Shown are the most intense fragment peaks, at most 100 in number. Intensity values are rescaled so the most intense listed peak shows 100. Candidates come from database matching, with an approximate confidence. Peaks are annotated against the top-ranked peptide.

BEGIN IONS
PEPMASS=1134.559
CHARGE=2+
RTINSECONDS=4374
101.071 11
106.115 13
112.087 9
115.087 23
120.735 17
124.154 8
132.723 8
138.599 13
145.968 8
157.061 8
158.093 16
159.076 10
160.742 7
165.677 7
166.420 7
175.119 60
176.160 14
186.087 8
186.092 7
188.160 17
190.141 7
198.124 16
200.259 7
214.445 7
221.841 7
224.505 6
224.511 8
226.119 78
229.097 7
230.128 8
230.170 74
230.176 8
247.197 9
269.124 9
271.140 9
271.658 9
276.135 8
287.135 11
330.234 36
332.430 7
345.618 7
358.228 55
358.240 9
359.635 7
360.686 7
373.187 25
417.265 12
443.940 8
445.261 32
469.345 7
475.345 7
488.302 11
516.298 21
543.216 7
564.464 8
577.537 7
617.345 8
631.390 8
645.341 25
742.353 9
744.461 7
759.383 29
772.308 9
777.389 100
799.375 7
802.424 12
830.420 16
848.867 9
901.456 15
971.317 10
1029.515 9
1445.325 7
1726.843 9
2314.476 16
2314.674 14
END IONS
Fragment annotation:
101.071,imm(Q)
112.087,imm(R-NH3)
158.093,y1-NH3+
175.119,y1+
230.170,tag ion
271.140,internal AAQ
287.135,y2-NH3+
330.234,a1+
358.228,b1+
373.187,internal PQF
417.265,a2+
445.261,b2+
488.302,a3+
516.298,b3+
617.345,a4+
645.341,b4+
742.353,b5-NH3+
759.383,b5+
777.389,y6+
802.424,a6+
830.420,b6+
901.456,b7+
1029.515,b8+
Peptide call: (tmt)-QSAENAAQYIADPQFTER (99%)
Calculated mass: 2267.1021 Da; Bonds covered: 10 of 17; Precursor neutral mass: 2267.103 Da; Order not fixed by the main ion series: Y9-D12, P13-E17

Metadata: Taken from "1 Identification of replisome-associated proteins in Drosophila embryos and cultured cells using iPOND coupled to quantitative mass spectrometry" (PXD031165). The sample material stems from Drosophila melanogaster. Conditions of this sample: material: whole embryos; time: 3-5 h after egg laying (post-MZT); extract: iPOND streptavidin pull-down of EdU-labelled nascent chromatin; multiplexed conditions: EdU pulse and thymidine chase replicates. Digestion was done with trypsin. Fragment ions were generated by HCD.